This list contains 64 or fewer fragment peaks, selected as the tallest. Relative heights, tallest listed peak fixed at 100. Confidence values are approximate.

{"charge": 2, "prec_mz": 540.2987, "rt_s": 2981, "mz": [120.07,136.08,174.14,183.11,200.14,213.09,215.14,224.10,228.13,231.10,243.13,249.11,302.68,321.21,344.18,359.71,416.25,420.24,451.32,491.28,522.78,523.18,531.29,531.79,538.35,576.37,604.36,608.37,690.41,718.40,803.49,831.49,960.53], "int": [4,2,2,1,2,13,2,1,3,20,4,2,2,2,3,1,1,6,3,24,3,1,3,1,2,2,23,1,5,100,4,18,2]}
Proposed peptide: (tmtpro)-DALNIET (almost certain)
Formula: C40[13C]7H79N9[15N]2O17
Matched intensity: 86%
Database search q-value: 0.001
Taxon: Mus musculus
Observed mass: 1078.583 Da
Stretches of unproven order: none
Ions assigned:
- y1, 120.07
- int LN-CO, 200.14
- int IE-CO, 215.14
- int LN, 228.13
- y2-H2O, 231.10
- int IE, 243.13
- y2, 249.11
- y3-H2O, 344.18
- b1, 420.24
- b2, 491.28
- precursor-H2O 2+, 531.29
- precursor-NH3 2+, 531.79
- a3, 576.37
- b3, 604.36
- a4, 690.41
- b4, 718.40
- a5, 803.49
- b5, 831.49
- b6, 960.53

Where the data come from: The biological source of the sample is Mus musculus. The sample: extract: streptavidin-enriched biotinylated proteins; fraction: fraction 1. Proteolysis: trypsin. The fragments were produced by HCD.